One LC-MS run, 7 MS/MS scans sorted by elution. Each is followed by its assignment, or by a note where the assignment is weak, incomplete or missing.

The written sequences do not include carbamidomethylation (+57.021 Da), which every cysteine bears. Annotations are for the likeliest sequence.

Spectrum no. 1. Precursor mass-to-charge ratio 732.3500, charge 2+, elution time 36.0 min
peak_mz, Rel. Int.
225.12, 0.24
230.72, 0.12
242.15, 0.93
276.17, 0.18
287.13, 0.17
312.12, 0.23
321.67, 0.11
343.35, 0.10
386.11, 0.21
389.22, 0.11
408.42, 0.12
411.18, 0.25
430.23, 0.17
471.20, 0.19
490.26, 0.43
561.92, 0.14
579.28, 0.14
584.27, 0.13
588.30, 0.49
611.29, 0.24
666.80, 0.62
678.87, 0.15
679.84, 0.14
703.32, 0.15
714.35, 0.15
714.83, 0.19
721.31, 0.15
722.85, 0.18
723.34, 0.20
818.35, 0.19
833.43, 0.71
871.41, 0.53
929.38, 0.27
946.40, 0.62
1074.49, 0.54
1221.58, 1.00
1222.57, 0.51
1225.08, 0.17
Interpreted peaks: 225.12: b2-NH3, 242.15: b2, 276.17: FK internal, 389.22: b3, 430.23: y4, 588.30: y6, 611.29: y11²⁺, 666.80: y12-NH3²⁺, 703.32: y7, 722.85: precursor-H2O²⁺, 723.34: precursor-NH3²⁺, 818.35: y8, 929.38: y9-NH3, 946.40: y9, 1074.49: y10, 1221.58: y11
Top hit: IQFKQDDGTGPEK via the M+1 peak
How sure: fairly confident, 90%
Other contenders: none

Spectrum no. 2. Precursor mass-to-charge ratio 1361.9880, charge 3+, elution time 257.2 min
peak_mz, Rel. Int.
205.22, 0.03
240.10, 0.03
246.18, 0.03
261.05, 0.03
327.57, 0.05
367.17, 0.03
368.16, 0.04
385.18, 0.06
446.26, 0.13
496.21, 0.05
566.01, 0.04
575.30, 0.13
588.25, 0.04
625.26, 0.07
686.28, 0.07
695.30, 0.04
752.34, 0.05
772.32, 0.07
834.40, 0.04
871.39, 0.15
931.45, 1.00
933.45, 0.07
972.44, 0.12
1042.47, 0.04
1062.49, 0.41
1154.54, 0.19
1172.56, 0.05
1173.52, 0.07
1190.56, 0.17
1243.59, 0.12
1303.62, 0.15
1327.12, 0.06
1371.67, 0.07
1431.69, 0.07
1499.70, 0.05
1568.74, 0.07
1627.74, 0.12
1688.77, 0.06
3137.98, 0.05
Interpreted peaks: 240.10: b4-NH3²⁺, 246.18: y2, 367.17: b3, 385.18: QQQ internal, 446.26: y4, 496.21: b4, 575.30: y5, 625.26: b5, 686.28: PQMEAE internal, 772.32: b6, 834.40: y7, 871.39: b7, 931.45: y8, 933.45: b16-H2O²⁺, 972.44: b8, 1062.49: y9, 1154.54: b10-H2O, 1172.56: b10, 1173.52: y10-NH3, 1190.56: y10, 1243.59: b11, 1303.62: y11, 1431.69: y12, 1499.70: b13
Top hit: TQHEEFVTSLAQQQQQQQQQQQQLQMPQMEAEVK via the M+1 peak
How sure: tentative, 60%
Other contenders: none

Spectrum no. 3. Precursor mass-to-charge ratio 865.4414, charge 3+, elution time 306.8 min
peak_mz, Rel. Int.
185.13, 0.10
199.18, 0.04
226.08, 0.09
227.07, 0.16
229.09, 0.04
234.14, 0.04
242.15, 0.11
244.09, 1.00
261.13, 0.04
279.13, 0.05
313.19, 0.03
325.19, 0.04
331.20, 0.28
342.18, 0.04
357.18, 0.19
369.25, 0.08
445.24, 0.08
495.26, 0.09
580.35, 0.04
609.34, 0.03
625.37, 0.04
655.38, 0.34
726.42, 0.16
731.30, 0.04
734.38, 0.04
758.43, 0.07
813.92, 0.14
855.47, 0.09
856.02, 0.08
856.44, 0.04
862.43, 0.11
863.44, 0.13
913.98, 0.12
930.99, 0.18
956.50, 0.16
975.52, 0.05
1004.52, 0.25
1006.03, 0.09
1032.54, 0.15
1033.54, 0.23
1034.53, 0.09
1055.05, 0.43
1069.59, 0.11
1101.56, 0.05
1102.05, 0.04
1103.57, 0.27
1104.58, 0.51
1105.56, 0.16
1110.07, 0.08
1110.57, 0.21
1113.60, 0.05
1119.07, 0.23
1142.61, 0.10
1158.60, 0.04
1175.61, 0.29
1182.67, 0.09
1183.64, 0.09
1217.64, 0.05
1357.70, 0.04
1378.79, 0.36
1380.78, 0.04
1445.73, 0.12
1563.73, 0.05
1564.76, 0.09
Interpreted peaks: 226.08: b2-H2O, 227.07: b2-NH3, 234.14: y2, 242.15: QL internal, 244.09: b2, 313.19: y3-H2O, 325.19: PLN internal, 331.20: y3, 357.18: b3, 445.24: y4, 655.38: y6, 726.42: y7, 758.43: y14²⁺, 855.47: y8, 930.99: y17²⁺, 956.50: y9, 1004.52: y18²⁺, 1055.05: y19²⁺, 1069.59: y10, 1110.07: y20-H2O²⁺, 1110.57: y20-NH3²⁺, 1119.07: y20²⁺, 1175.61: y21²⁺, 1182.67: y11, 1378.79: y13
Top hit: DQLQTFSEEHPVLLTEAPLNPSK via the M+1 peak
How sure: fairly confident, 90%
Other contenders: none

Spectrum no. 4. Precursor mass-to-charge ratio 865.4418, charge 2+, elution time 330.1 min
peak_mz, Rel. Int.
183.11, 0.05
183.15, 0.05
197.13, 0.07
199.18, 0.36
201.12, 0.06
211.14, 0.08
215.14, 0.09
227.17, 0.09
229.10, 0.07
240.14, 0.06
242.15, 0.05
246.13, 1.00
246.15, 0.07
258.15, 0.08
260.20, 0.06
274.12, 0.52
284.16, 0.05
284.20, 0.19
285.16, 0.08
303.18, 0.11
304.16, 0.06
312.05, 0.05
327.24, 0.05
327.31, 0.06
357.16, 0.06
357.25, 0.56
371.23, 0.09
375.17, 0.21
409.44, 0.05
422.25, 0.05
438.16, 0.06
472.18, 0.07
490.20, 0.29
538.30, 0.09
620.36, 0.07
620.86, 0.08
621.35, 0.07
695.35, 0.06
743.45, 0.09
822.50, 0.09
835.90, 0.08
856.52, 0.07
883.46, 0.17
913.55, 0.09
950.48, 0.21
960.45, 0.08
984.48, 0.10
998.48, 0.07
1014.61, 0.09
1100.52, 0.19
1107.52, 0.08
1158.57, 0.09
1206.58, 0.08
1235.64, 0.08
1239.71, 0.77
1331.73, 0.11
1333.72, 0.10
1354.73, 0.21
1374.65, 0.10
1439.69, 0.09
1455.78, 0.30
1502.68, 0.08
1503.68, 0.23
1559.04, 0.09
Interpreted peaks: 183.15: LP-CO internal, 197.13: IT-H2O internal, 199.18: LL-CO internal, 211.14: LP internal, 215.14: IT internal, 227.17: LL internal, 246.13: a2, 260.20: y2, 274.12: b2, 357.16: b3-H2O, 357.25: y3, 375.17: b3, 472.18: b4-H2O, 490.20: b4, 620.36: y11²⁺, 620.86: y11²⁺ iso1, 743.45: y6, 856.52: y7, 913.55: y8, 1014.61: y9, 1239.71: y11, 1354.73: y12, 1455.78: y13
Top hit: CITDPQTGLCLLPLK via the M+1 peak
How sure: fairly confident, 90%
Other contenders: none

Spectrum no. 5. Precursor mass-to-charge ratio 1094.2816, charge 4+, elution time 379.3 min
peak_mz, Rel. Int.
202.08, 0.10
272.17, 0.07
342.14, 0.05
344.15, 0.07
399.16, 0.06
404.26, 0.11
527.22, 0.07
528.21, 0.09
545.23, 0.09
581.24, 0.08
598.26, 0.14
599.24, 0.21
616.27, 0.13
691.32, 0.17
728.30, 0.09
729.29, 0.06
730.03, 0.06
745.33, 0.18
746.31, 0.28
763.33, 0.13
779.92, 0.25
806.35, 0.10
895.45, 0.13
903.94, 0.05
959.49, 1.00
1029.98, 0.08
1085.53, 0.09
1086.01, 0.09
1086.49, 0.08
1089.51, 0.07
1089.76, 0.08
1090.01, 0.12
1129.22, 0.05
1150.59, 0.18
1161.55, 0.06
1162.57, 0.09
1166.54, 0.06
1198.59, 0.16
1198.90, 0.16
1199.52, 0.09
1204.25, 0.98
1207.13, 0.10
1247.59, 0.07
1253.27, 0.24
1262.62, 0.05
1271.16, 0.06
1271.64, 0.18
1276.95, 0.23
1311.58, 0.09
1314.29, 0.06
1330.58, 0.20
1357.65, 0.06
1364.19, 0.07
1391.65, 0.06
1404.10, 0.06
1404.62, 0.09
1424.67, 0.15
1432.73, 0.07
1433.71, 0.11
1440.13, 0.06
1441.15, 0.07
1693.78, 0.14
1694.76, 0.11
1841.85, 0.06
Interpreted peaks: 202.08: b2, 342.14: b4-H2O, 344.15: TGGQ internal, 399.16: b5-H2O, 404.26: y3, 527.22: b6-H2O, 528.21: b6-NH3, 545.23: b6, 598.26: b7-H2O, 599.24: b7-NH3, 616.27: b7, 745.33: b8-H2O, 746.31: b8-NH3, 763.33: b8, 779.92: y14²⁺, 959.49: y17²⁺, 1085.53: y20-NH3²⁺, 1089.51: precursor-H2O⁴⁺, 1089.76: precursor-NH3⁴⁺, 1090.01: precursor-NH3⁴⁺ iso1, 1129.22: y29³⁺, 1150.59: y21²⁺, 1198.59: y22-NH3²⁺, 1204.25: y31³⁺, 1207.13: y22²⁺, 1253.27: y32³⁺, 1262.62: y23-NH3²⁺, 1271.16: y23²⁺, 1276.95: y33³⁺, 1357.65: b37³⁺, 1364.19: y24²⁺, 1432.73: y25²⁺
Top hit: SNTGGQAFPQCVFDHWQILPGDPFDNSSRPSQVVAETRK via the M+1 peak
How sure: fairly confident, 90%
Other contenders: none

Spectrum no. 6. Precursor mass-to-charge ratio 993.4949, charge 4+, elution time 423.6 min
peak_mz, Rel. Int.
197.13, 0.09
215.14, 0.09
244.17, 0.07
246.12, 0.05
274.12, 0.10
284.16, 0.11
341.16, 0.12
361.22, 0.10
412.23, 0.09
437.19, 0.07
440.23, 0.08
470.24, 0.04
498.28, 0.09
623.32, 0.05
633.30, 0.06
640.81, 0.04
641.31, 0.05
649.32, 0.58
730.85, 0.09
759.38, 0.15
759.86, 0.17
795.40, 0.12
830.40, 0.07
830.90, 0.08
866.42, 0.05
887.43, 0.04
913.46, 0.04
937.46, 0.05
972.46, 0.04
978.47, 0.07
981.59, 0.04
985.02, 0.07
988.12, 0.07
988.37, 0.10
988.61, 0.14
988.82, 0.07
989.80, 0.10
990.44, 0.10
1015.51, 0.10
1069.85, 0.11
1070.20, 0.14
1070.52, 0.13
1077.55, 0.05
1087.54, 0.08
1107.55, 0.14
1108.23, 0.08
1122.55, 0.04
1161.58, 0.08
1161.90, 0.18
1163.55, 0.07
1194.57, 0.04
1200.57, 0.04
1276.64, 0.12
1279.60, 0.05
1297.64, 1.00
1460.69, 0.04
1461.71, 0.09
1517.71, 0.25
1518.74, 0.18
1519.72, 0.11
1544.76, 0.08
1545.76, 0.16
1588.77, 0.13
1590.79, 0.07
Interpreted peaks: 197.13: b2-H2O, 215.14: b2, 246.12: SW-CO internal, 274.12: SW internal, 284.16: b3-H2O, 361.22: y3, 470.24: b4-H2O, 498.28: y4, 633.30: b5-H2O, 640.81: y11-NH3²⁺, 641.31: y11-NH3²⁺ iso1, 649.32: y11²⁺, 730.85: y12²⁺, 759.38: y6, 830.40: y15²⁺, 830.90: y15²⁺ iso1, 887.43: y7, 972.46: y19²⁺, 978.47: b19²⁺, 988.82: y31³⁺, 1015.51: y8, 1077.55: b9, 1122.55: y23²⁺, 1161.58: y35³⁺, 1200.57: y10, 1279.60: y11-H2O, 1297.64: y11, 1460.69: y12, 1517.71: y13, 1588.77: y14
Top hit: LTSWYLNQAGGDLGHLASAAAAAAAAGYPGQQQNFHSVR via the M+1 peak
How sure: leaning, 80%
Other contenders: none

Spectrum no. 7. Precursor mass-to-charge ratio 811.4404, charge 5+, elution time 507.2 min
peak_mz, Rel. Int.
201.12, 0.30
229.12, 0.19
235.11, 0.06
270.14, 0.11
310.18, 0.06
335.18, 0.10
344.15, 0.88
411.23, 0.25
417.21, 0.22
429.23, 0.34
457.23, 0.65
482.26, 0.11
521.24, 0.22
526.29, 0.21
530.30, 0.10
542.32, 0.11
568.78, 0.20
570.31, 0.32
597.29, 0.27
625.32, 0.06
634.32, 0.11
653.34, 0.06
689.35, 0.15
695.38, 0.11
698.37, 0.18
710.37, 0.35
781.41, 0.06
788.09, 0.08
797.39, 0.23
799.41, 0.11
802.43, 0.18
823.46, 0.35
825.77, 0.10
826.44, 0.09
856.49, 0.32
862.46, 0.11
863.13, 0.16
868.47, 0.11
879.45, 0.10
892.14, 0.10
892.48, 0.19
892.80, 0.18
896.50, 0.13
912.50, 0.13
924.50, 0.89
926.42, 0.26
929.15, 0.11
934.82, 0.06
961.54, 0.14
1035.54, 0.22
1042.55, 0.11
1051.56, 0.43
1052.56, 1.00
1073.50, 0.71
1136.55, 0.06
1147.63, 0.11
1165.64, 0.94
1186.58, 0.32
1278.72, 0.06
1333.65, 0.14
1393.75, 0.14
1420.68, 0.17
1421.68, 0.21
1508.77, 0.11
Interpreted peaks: 310.18: y2, 344.15: IDD internal, 411.23: y3, 457.23: IDDI internal, 482.26: y4, 597.29: y5, 710.37: y6, 802.43: y14-H2O²⁺, 823.46: y7, 924.50: y8, 1035.54: y9-NH3, 1052.56: y9, 1147.63: y10-H2O, 1165.64: y10, 1278.72: y11, 1393.75: y12, 1508.77: y13
Top hit: [+42.0106]-EIKDIFYKAIQKRRQSQEKIDDILQTLLDATYK
How sure: leaning, 75%
Other contenders: EIK[+42.0106]DIFYKAIQKRRQSQEKIDDILQTLLDATYK [doubtful, 10%]
The peaks do not settle the modification site.

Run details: The origin of the sample is Homo sapiens. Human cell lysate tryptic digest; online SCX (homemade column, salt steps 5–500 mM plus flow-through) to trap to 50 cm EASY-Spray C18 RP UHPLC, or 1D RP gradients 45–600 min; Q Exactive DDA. Sample conditions: material: cell lysate tryptic digest; method: 1D RP UHPLC-MS/MS, 600 min gradient. The protease here was trypsin. Fragmentation method: HCD.